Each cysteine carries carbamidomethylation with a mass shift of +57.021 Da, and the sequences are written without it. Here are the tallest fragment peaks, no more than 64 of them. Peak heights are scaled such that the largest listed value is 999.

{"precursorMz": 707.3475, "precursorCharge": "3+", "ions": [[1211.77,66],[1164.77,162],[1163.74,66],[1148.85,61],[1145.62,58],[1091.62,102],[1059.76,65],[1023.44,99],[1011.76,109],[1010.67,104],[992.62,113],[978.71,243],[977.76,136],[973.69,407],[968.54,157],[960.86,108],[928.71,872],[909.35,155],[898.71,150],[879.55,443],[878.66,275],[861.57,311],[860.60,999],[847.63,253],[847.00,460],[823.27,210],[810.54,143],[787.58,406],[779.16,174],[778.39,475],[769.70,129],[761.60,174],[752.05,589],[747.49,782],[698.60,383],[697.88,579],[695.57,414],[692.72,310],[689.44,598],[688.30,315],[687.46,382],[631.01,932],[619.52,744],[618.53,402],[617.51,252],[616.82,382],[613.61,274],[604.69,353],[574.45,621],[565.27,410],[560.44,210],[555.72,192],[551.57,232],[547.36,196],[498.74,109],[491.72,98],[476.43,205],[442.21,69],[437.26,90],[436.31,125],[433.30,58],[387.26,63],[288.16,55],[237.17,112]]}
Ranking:
#1 TYYHNMVTHLLEAAYQR(+10) (99%)
PTMs: a heavy SILAC label on R17
Theoretical neutral mass: 2119.0185 Da
Mass error: +1.0 ppm
Bonds covered: 12 of 16
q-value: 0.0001
Source protein: Oligopeptidase F (pepF, A0A0H3KGB8)
Organism: Staphylococcus aureus
Order taken from the database: T1-Y2, N5-M6, T8-H9, Y15-Q16
Interpreted peaks: 237.17 -> a2+; 476.43 -> y3+; 547.36 -> y4+ or b4-H2O+; 565.27 -> y14+++ or b4+; 574.45 -> b9++; 618.53 -> y5+; 619.52 -> y15+++; 631.01 -> b10++; 687.46 -> b11++; 747.49 -> y6+; 752.05 -> b12++; 769.70 -> y13-H2O++; 778.39 -> y13++; 787.58 -> b13++; 810.54 -> b6+; 823.27 -> b14++; 847.00 -> y14++; 860.60 -> y7+; 861.57 -> y7+ isotope; 928.71 -> y15++; 968.54 -> b16++; 973.69 -> y8+; 1211.77 -> y10+

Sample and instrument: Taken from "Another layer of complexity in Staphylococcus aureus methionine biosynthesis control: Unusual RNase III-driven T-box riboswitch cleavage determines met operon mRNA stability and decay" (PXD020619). organism=Staphylococcus aureus subsp. aureus str. Newman. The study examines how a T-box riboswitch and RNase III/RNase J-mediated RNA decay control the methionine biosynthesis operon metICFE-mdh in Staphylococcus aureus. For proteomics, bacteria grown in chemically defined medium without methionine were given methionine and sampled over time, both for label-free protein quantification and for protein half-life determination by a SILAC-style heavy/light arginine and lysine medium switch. Experimental condition: strain: Newman; material: cells; medium: chemically defined medium without methionine; treatment: methionine addition after methionine deprivation; dose: 10 mM methionine. Peptides were produced with trypsin as the protease. Fragment masses are of low resolution, good to about 0.5 m/z.